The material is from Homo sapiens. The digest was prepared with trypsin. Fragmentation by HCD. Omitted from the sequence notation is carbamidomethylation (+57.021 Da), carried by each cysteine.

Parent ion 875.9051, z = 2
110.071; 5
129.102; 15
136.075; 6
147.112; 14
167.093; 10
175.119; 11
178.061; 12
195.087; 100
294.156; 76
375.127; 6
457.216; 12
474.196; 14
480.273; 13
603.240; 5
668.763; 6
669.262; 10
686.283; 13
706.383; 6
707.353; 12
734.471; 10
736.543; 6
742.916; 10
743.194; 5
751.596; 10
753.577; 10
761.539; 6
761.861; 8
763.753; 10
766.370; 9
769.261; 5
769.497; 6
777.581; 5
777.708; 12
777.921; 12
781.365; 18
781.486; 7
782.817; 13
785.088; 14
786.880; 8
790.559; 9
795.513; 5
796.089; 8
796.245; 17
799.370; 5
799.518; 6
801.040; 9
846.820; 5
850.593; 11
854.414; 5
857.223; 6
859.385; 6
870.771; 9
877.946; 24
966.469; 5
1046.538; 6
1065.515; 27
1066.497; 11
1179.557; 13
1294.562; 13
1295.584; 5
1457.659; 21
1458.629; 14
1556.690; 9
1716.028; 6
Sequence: GHVYN[+0.9840]NPNYGSSELAK
How sure: fairly confident
Also possible: GHVYNN[+0.9840]PNYGSSELAK - doubtful
Positional isomers that this scan does not fully resolve.
PTMs: deamidation on N5
Formula: C76H111N21O27
Calculated monoisotopic mass: 1749.7958 Da
Precursor mass error: -0.1 ppm
Backbone bonds with an ion: 7 of 15
Protein: Arylacetamide deacetylase (AADAC, P22760)
Neutral mass: 1749.796 Da
Order not shown by the fragments: G1-H2, P7-N8, Y9-A15
Explained peaks for the first candidate:
110.071; 5 <imm H>
129.102; 15 <y1-H2O>
136.075; 6 <imm Y>
147.112; 14 <y1>
167.093; 10 <a2>
175.119; 11 <unassigned>
178.061; 12 <unassigned>
195.087; 100 <b2>
294.156; 76 <b3>
375.127; 6 <unassigned>
457.216; 12 <b4>
474.196; 14 <unassigned>
480.273; 13 <unassigned>
603.240; 5 <unassigned>
668.763; 6 <unassigned>
669.262; 10 <b6-NH3>
686.283; 13 <b6>
706.383; 6 <unassigned>
707.353; 12 <unassigned>
734.471; 10 <unassigned>
736.543; 6 <unassigned>
742.916; 10 <unassigned>
743.194; 5 <unassigned>
751.596; 10 <unassigned>
753.577; 10 <unassigned>
761.539; 6 <unassigned>
761.861; 8 <unassigned>
763.753; 10 <unassigned>
766.370; 9 <unassigned>
769.261; 5 <unassigned>
769.497; 6 <unassigned>
777.581; 5 <unassigned>
777.708; 12 <unassigned>
777.921; 12 <unassigned>
781.365; 18 <unassigned>
781.486; 7 <unassigned>
782.817; 13 <unassigned>
785.088; 14 <unassigned>
786.880; 8 <unassigned>
790.559; 9 <unassigned>
795.513; 5 <unassigned>
796.089; 8 <unassigned>
796.245; 17 <unassigned>
799.370; 5 <unassigned>
799.518; 6 <unassigned>
801.040; 9 <unassigned>
846.820; 5 <unassigned>
850.593; 11 <unassigned>
854.414; 5 <y8>
857.223; 6 <unassigned>
859.385; 6 <unassigned>
870.771; 9 <unassigned>
877.946; 24 <unassigned>
966.469; 5 <unassigned>
1046.538; 6 <unassigned>
1065.515; 27 <y10>
1066.497; 11 <unassigned>
1179.557; 13 <y11>
1294.562; 13 <y12>
1295.584; 5 <unassigned>
1457.659; 21 <y13>
1458.629; 14 <unassigned>
1556.690; 9 <y14>
1716.028; 6 <unassigned>